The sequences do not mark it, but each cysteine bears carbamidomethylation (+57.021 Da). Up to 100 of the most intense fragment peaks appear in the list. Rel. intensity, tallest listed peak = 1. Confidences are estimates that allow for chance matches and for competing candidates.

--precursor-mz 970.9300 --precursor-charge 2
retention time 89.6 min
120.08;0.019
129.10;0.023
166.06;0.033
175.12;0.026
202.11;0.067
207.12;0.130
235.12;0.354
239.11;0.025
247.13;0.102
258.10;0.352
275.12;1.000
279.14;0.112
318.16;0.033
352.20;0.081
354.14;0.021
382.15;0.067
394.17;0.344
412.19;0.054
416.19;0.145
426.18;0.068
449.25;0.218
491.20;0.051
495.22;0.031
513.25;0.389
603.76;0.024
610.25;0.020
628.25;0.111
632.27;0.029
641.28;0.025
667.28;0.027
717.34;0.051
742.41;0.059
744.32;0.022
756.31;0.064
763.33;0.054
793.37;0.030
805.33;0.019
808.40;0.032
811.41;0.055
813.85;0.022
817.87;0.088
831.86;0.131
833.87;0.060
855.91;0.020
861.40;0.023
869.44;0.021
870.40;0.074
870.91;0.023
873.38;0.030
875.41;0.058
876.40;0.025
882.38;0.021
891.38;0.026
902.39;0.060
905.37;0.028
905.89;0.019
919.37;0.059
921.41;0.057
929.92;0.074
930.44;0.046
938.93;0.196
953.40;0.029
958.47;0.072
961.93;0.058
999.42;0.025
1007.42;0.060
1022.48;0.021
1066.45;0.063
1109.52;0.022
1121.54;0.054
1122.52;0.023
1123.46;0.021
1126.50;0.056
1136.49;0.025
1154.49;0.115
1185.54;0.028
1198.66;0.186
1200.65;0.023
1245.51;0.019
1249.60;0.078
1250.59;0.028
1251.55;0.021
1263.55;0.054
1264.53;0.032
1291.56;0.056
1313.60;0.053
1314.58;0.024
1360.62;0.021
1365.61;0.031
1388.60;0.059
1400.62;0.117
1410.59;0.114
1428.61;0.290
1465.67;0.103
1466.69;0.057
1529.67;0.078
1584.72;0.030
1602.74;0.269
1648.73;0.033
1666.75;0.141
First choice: HHHTDGAYFGTGFPHM[+15.9949]L
Confidence: probable
Explained intensity: 73%
Species: Homo sapiens
Measured neutral mass: 1939.845 Da
Residues the ladder does not order: T4-D5, G6-A7
Fragment annotation: 279.14 y2, 416.19 y3, 513.25 y4, 717.34 y6, 875.41 y8, 1022.48 y9, 1185.54 y10, 1313.60 y12, 1529.67 y14, 1666.75 y15, 833.87 y15^2+, 902.39 y16^2+, 275.12 b2, 412.19 b3, 628.25 b5, 756.31 b7, 919.37 b8, 1066.45 b9, 1123.46 b10, 641.28 b12^2+, 1428.61 b13, 763.33 b14^2+, 831.86 b15^2+, 905.37 b16^2+, 352.20 y3-64, 449.25 y4-64, 811.41 y8-64, 958.47 y9-64, 1121.54 y10-64, 1249.60 y12-64, 1465.67 y14-64, 1602.74 y15-64, 1648.73 y15-18, 870.40 y16-64^2+, 394.17 b3-18, 495.22 b4-18, 610.25 b5-18, 667.28 b6-18, 603.76 b11-18^2+, 1263.55 b12-18, 632.27 b12-18^2+, 1410.59 b13-18, 247.13 a2, 891.38 a8, 1400.62 a13, 938.93 parent-64^2+, 961.93 parent-18^2+, 207.12 PH-28 internal, 235.12 PH internal, 239.11 HT internal, 354.14 HTD internal, 382.15 PHM[+15.9949] internal, 491.20 HHTD internal, 120.08 F immonium

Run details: The sample under study is from Homo sapiens. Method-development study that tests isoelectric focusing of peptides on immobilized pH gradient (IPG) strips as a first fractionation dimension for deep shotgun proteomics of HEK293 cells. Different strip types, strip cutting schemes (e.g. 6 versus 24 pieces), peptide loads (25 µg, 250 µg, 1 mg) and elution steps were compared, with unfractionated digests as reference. Sample details: run type: fraction series; strain: HEK293; material: cells; dose: 250 µg peptide; fraction: 05. The peptide ions were fragmented by HCD.